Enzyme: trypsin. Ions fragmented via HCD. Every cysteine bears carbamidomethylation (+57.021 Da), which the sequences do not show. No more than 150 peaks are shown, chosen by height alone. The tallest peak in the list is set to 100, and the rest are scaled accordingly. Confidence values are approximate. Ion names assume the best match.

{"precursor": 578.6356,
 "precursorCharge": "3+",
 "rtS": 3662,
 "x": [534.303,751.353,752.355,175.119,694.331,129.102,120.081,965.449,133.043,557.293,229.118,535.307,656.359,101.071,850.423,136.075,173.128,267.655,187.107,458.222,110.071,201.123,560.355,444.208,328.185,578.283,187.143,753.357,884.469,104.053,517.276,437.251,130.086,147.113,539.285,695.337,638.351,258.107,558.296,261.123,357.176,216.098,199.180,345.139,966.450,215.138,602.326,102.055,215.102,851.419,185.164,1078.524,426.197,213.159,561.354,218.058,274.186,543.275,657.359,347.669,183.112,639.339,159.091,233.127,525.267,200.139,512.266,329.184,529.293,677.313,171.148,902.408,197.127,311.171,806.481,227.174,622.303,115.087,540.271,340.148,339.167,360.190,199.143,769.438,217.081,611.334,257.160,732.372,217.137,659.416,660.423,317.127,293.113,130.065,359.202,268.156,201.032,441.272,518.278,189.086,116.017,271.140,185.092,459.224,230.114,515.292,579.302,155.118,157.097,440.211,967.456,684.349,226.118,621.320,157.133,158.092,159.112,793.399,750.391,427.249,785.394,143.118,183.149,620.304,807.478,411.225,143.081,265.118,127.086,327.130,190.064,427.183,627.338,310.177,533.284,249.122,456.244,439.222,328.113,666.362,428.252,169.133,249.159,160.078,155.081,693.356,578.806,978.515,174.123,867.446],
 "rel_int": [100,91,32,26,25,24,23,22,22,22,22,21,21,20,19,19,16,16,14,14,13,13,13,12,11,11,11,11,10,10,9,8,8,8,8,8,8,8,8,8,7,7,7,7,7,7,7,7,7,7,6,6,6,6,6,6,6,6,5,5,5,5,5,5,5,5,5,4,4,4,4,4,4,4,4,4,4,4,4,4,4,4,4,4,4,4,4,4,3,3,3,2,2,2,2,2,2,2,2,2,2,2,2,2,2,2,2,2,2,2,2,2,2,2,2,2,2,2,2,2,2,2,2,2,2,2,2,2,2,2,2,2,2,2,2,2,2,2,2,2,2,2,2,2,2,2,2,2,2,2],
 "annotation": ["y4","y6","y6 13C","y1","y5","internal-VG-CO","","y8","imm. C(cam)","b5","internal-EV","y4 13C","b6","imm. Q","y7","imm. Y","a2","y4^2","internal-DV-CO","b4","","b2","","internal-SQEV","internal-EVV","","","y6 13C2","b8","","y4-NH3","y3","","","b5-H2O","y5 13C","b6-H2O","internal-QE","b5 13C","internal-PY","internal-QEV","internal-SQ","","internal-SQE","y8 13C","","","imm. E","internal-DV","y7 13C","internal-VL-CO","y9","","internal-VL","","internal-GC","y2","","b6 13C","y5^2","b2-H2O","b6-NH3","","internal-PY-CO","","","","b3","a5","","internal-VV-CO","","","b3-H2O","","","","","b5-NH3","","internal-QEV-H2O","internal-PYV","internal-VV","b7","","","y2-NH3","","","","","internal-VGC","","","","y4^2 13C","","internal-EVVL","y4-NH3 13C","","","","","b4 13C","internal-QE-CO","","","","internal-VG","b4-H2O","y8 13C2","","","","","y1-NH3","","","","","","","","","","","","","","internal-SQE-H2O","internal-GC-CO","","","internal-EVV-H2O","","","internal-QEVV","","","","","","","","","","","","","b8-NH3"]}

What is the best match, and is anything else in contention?
LSQEVVLDVGCPYVR (high, 99%)

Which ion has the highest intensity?
m/z 534.303, ion y4, the last 4 residues (PYVR), charge 1+.